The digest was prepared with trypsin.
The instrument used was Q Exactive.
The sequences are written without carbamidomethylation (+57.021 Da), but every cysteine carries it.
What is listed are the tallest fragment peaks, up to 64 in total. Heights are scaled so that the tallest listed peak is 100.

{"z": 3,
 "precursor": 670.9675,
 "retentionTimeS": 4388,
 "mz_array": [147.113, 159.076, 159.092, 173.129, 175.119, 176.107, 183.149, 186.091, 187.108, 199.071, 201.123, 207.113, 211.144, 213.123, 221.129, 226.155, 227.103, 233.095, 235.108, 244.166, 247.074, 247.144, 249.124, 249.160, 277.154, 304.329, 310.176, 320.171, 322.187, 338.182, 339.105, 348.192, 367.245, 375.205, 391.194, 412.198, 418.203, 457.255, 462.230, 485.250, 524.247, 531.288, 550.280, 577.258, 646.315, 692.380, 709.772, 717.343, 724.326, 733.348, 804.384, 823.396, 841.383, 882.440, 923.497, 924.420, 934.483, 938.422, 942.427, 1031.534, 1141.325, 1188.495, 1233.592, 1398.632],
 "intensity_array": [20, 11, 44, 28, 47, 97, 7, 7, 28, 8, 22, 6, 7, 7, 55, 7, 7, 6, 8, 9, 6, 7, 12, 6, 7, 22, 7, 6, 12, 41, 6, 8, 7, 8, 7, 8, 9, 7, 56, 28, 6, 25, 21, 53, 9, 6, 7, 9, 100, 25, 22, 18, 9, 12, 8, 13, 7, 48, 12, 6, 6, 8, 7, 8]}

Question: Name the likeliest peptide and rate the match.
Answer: TVHFPSGDTMDVFDASER - 0.99

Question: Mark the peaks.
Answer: 175.12 y1 | 391.19 y3 | 462.23 y4 | 577.26 y5 | 724.33 y6 | 823.40 y7 | 412.20 y7++ | 938.42 y8 | 201.12 b2 | 338.18 b3 | 485.25 b4 | 841.38 b8 | 942.43 b9 | 1188.50 b11 | 320.17 b3-H2O | 924.42 b9-H2O | 173.13 a2 | 457.26 a4 | 159.08 internal AS | 233.10 internal TM | 247.07 internal MD | 247.14 internal VF
Likely interfering peptide: FTPLRPYEGFASDLNER [z=3] - 249.12 b2 | 418.20 y3 | 531.29 y4 | 646.32 y5 | 733.35 y6 | 804.38 y7